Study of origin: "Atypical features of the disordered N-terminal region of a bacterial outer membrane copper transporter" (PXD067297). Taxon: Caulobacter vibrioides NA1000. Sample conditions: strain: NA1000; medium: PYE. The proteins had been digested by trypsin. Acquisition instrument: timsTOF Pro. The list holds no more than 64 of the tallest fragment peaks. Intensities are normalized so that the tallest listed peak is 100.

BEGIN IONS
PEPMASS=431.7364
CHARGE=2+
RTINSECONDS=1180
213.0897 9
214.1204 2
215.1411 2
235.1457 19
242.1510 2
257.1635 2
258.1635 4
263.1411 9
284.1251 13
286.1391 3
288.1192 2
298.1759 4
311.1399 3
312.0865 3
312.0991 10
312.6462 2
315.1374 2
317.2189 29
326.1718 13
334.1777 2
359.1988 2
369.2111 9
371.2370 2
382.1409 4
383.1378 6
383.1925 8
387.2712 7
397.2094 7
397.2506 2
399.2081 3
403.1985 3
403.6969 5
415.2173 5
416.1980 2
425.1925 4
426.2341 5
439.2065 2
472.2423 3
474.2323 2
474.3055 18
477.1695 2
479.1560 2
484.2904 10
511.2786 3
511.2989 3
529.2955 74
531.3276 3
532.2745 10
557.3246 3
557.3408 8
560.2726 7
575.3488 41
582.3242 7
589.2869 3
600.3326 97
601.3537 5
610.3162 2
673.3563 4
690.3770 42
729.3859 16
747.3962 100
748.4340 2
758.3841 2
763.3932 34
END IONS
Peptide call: GYLLKDGP
Probability: 65%
Other candidates: none in contention
Measured neutral mass: 861.458 Da
Assigned peaks:
288.1192	y3
334.1777	b3
511.2786	y5-H2O
529.2955	y5
557.3408	b5-H2O
575.3488	b5
673.3563	b6-NH3
690.3770	b6
729.3859	b7-H2O
747.3962	b7